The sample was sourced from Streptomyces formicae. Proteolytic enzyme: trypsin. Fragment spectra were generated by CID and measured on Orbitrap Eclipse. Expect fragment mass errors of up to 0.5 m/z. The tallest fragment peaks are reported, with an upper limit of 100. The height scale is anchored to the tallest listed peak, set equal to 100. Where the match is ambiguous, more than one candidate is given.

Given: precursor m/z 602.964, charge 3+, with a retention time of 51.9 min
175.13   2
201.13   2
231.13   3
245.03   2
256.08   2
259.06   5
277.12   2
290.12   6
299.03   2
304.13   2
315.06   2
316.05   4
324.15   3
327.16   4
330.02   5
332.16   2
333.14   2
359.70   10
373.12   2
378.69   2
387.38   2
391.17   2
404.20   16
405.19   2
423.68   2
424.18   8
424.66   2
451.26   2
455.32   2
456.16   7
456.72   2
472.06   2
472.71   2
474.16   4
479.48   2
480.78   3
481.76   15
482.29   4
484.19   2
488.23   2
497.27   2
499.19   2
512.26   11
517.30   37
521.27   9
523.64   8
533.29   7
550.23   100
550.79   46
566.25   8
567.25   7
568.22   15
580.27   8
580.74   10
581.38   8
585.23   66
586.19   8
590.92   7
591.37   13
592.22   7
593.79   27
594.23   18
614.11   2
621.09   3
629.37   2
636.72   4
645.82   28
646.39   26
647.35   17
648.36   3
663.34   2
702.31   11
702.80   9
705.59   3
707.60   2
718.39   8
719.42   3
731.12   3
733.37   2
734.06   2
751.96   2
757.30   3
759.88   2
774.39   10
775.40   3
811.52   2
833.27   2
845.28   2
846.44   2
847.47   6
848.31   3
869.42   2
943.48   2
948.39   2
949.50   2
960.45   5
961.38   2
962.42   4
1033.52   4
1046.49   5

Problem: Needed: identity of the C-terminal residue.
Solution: That is arginine (R).

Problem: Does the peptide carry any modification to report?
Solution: Yes; a TMTpro tag on the N-terminus.

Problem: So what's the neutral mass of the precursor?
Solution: With 1.00728 as the proton mass, (m/z − 1.00728) × 3 = 1805.870 Da.

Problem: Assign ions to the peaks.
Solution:
- y2, 290.12
- b5++, 359.70
- y3, 404.20
- y3 M+1, 405.19
- y8++, 480.78
- b7++, 481.76
- y4, 517.30
- y10++, 580.74
- b10++, 645.82
- y5, 646.39
- b11++, 702.31
- b5, 718.39
- b5 M+1, 719.42
- y6, 774.39
- y6 M+1, 775.40
- b6, 847.47
- b6 M+1, 848.31
- y8, 960.45
- y8 M+1, 961.38
- b7, 962.42
- b8, 1033.52

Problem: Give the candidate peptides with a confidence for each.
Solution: [TMTpro]-GGEVAEDAQELNDR, high, 99%

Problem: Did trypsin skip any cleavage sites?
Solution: None.

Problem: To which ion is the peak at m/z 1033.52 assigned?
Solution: The peak at m/z 1033.52 is b8: the first 8 residues (GGEVAEDA), charge 1+.

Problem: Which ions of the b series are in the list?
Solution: b5, b6, b7, b8, b10 and b11.

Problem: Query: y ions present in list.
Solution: y2, y3, y4, y5, y6, y8 and y10.